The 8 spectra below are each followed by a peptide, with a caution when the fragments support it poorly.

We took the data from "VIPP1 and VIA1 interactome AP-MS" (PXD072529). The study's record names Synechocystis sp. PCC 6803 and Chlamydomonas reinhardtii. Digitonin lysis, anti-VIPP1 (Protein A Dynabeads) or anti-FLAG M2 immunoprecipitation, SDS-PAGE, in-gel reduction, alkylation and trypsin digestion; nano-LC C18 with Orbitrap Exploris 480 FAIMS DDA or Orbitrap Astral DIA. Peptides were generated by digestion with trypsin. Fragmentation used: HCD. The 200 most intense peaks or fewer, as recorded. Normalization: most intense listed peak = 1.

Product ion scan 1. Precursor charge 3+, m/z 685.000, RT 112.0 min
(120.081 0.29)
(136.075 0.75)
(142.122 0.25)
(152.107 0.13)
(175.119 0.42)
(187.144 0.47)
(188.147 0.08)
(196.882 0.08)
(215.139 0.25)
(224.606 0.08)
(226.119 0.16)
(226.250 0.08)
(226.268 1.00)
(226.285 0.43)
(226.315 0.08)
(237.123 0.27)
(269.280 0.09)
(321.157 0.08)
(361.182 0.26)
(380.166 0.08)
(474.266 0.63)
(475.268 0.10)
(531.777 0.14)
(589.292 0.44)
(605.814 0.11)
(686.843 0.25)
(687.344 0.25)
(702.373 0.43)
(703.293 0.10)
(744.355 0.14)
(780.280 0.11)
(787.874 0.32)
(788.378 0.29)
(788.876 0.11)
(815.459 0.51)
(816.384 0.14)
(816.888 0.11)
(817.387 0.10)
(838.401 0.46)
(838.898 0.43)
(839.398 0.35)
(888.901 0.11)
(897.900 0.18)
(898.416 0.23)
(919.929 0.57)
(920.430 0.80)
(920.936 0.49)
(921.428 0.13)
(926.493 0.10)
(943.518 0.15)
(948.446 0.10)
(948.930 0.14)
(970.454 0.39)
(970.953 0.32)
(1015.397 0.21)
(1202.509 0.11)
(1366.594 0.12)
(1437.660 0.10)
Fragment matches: 175.119 = y1 +R, 361.182 = y3 +GE, 474.266 = y4 +L, 589.292 = y5 +D, 702.373 = y6 +L, 815.459 = y7 +L, 943.518 = y8 +Q, 744.355 = y12(2+), 787.874 = y13(2+) +S, 838.401 = y14(2+) +T, 919.929 = y15(2+) +Y, 970.454 = y16(2+) +T, 215.139 = b2 +LT, 703.293 = b6, 926.493 = y8-NH3, 187.144 = a2, 226.119 = PQ internal, 120.081 = F immonium, 136.075 = Y immonium, 188.147 = a2 13C, 475.268 = y4 13C, 788.378 = y13(2+) 13C, 788.876 = y13(2+) 13C2, 838.898 = y14(2+) 13C, 839.398 = y14(2+) 13C2, 920.430 = y15(2+) 13C, 920.936 = y15(2+) 13C2, 970.953 = y16(2+) 13C
Sequence: LTYTSDYFPQLLDLGER with a sodium ion in place of a proton (+21.982 Da) (unlocalised) (high)
Taxon: Chlamydomonas reinhardtii

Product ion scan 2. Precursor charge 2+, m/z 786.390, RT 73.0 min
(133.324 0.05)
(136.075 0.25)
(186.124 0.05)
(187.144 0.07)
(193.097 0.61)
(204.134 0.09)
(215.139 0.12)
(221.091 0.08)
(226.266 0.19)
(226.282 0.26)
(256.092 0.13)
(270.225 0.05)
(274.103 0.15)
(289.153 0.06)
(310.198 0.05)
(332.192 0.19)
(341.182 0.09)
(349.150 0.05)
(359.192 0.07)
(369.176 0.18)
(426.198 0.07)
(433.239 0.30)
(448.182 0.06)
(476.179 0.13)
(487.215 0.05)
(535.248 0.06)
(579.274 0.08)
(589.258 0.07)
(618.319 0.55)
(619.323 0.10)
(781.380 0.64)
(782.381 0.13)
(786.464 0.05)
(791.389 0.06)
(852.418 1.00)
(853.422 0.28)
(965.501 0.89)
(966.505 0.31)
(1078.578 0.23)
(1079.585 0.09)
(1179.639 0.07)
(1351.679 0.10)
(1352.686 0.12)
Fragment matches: 204.134 = y2 +GK, 332.192 = y4 +GA, 433.239 = y5 +T, 618.319 = y7 +GQ, 781.380 = y8 +Y, 852.418 = y9 +A, 965.501 = y10 +L, 1078.578 = y11 +I, 1179.639 = y12 +T, 1351.679 = y14 +N(deam)G, 221.091 = b2 +GY, 791.389 = b8, 186.124 = y2-H2O, 476.179 = b5-H2O, 589.258 = b6-H2O, 193.097 = a2, 187.144 = TI-CO internal, 215.139 = TI internal, 256.092 = N(deam)GT-H2O internal, 274.103 = N(deam)GT internal, 349.150 = YGQ internal, 136.075 = Y immonium, 619.323 = y7 13C, 782.381 = y8 13C, 853.422 = y9 13C, 966.505 = y10 13C, 1079.585 = y11 13C, 1352.686 = y14 13C
Sequence: GYN(deam)GTILAYGQTGAGK (high)
Taxon: Chlamydomonas reinhardtii

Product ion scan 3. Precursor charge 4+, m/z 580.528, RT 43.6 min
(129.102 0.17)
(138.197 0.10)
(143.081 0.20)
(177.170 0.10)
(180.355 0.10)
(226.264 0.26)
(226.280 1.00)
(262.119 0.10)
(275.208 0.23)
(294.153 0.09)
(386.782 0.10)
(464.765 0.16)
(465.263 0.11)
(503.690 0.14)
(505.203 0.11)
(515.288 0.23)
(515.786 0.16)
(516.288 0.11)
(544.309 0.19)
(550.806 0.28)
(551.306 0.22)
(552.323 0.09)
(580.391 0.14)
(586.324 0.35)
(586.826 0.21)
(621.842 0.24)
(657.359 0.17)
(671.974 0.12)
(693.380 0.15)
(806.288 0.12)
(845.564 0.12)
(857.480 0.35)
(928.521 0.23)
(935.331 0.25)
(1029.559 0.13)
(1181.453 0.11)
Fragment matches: 275.208 = y2 +KK, 544.309 = y5 +PGD, 857.480 = y9, 928.521 = y10 +A, 464.765 = y10(2+), 1029.559 = y11 +T, 515.288 = y11(2+), 550.806 = y12(2+) +A, 586.324 = y13(2+) +A, 621.842 = y14(2+) +A, 657.359 = y15(2+) +A, 262.119 = b3 +FGG, 505.203 = b5 +N(deam)Q, 806.288 = b8 +ADD, 935.331 = b9 +E, 129.102 = y1-H2O, 143.081 = AA internal, 465.263 = y10(2+) 13C, 515.786 = y11(2+) 13C, 516.288 = y11(2+) 13C2, 551.306 = y12(2+) 13C, 586.826 = y13(2+) 13C
Sequence: FGGN(deam)QADDEAAAAATAGGAKPGDKK (moderate); FGGNQ(deam)ADDEAAAAATAGGAKPGDKK (very low)
These differ only in where the modification sits.
Taxon: Chlamydomonas reinhardtii

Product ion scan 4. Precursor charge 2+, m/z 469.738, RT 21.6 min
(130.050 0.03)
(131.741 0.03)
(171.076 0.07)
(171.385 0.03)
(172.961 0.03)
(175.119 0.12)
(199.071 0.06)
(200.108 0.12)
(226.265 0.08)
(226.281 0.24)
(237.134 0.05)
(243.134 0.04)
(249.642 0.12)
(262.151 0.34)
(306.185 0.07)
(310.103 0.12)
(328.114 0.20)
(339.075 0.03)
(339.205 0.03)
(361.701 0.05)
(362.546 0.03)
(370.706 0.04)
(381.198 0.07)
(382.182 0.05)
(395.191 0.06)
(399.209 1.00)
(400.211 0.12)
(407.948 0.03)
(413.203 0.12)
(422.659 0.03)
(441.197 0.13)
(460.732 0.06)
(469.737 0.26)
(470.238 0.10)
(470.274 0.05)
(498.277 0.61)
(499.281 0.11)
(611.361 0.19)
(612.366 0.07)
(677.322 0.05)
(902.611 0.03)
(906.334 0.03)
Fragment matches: 175.119 = y1 +R, 262.151 = y2 +S, 399.209 = y3 +H, 498.277 = y4 +V, 249.642 = y4(2+), 611.361 = y5 +L, 306.185 = y5(2+), 370.706 = y6(2+) +E, 199.071 = b2 +ES(-h2o), 328.114 = b3 +E, 441.197 = b4 +L, 677.322 = b6 +VH, 381.198 = y3-H2O, 382.182 = y3-NH3, 361.701 = y6-H2O(2+), 310.103 = b3-H2O, 171.076 = a2, 413.203 = a4, 460.732 = p-H2O(2+), 469.737 = p(2+), 237.134 = VH internal, 243.134 = EL internal, 400.211 = y3 13C, 470.238 = p(2+) 13C, 499.281 = y4 13C, 612.366 = y5 13C
Sequence: ES(-h2o)ELVHSR (low); ESE(-h2o)LVHSR (very low); E(-h2o)SELVHSR (very low)
These differ only in where the modification sits.
Taxon: Chlamydomonas reinhardtii

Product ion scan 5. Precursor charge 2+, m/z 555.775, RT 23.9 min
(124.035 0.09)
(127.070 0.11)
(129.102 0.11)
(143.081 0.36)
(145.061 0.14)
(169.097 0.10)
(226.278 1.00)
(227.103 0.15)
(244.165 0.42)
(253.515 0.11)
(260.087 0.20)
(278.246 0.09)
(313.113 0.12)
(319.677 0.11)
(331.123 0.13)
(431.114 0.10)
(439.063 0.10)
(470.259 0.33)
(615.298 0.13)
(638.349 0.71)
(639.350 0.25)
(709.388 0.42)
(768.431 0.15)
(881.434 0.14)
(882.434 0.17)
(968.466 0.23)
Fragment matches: 244.165 = y2 +PK, 470.259 = y4 +PE, 638.349 = y6 +PA, 319.677 = y6(2+), 709.388 = y7 +A, 881.434 = y9 +GD, 968.466 = y10 +S, 143.081 = b2 +AA, 129.102 = y1-H2O, 145.061 = SG internal, 169.097 = AP internal, 227.103 = PE internal, 260.087 = SGD internal, 331.123 = ASGD internal, 639.350 = y6 13C
Sequence: AASGDAPAPEPK (very high)
Taxon: Chlamydomonas reinhardtii
Termini: one end was not made by the enzyme

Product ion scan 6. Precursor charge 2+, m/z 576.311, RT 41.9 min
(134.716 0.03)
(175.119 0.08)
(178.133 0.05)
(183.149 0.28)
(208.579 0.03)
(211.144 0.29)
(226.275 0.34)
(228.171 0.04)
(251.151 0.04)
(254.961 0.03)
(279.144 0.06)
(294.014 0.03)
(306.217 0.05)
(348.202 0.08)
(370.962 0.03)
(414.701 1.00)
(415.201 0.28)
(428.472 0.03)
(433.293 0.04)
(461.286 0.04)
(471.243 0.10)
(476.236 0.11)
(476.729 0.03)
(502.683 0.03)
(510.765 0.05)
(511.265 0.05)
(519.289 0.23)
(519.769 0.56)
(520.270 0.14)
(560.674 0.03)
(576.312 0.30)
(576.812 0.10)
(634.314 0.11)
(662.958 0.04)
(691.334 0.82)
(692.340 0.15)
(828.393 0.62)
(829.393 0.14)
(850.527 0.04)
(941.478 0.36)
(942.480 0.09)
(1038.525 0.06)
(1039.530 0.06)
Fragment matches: 175.119 = y1 +R, 519.289 = y5, 634.314 = y6 +D, 691.334 = y7 +G, 828.393 = y8 +H, 414.701 = y8(2+), 941.478 = y9 +I, 471.243 = y9(2+), 1038.525 = y10 +P, 519.769 = y10(2+), 211.144 = b2 +LP, 461.286 = b4 +IH, 510.765 = y10-H2O(2+), 306.217 = b3-H2O, 183.149 = a2, 433.293 = a4, 576.312 = p(2+), 251.151 = IH internal, 348.202 = PIH internal, 415.201 = y8(2+) 13C, 511.265 = y10-H2O(2+) 13C, 520.270 = y10(2+) 13C, 576.812 = p(2+) 13C, 692.340 = y7 13C, 829.393 = y8 13C, 942.480 = y9 13C, 1039.530 = y10 13C
Sequence: LPIHGDGTSVR (very high)
Taxon: Chlamydomonas reinhardtii
Termini: one end was not made by the enzyme

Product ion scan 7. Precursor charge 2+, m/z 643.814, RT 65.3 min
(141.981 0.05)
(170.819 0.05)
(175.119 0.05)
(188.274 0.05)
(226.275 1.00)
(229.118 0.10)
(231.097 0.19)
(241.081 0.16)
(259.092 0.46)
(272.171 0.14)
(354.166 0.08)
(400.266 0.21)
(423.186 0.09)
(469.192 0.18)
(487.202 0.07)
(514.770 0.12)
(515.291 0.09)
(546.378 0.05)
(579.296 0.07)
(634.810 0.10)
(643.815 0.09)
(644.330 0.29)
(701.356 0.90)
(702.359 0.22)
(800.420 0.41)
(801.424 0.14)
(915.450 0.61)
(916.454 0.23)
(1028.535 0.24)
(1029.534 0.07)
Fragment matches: 175.119 = y1 +R, 272.171 = y2 +P, 400.266 = y3 +K, 515.291 = y4 +D, 701.356 = y6 +GE, 800.420 = y7 +V, 915.450 = y8 +D, 1028.535 = y9 +I, 514.770 = y9(2+), 579.296 = y10(2+) +E, 259.092 = b2 +EE, 487.202 = b4 +ID, 241.081 = b2-H2O, 354.166 = b3-H2O, 469.192 = b4-H2O, 231.097 = a2, 634.810 = p-H2O(2+), 643.815 = p(2+), 229.118 = ID internal, 702.359 = y6 13C, 801.424 = y7 13C, 916.454 = y8 13C, 1029.534 = y9 13C
Sequence: EEIDVGEDKPR (very high)
Taxon: Chlamydomonas reinhardtii
Termini: one end was not made by the enzyme

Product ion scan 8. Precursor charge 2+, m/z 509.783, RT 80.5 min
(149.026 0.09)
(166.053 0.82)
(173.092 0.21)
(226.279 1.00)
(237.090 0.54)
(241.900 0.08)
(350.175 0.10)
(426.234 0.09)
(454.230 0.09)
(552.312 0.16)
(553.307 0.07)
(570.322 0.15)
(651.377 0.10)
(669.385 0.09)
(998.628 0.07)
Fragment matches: 166.053 = y1 +M(ox), 237.090 = y2 +A, 350.175 = y3 +L, 570.322 = b6, 669.385 = b7 +V, 173.092 = y2-CH4SO, 454.230 = b5-NH3, 552.312 = b6-H2O, 651.377 = b7-H2O
Sequence: QATGIVVLAM(ox) (high)
Termini: one end was not made by the enzyme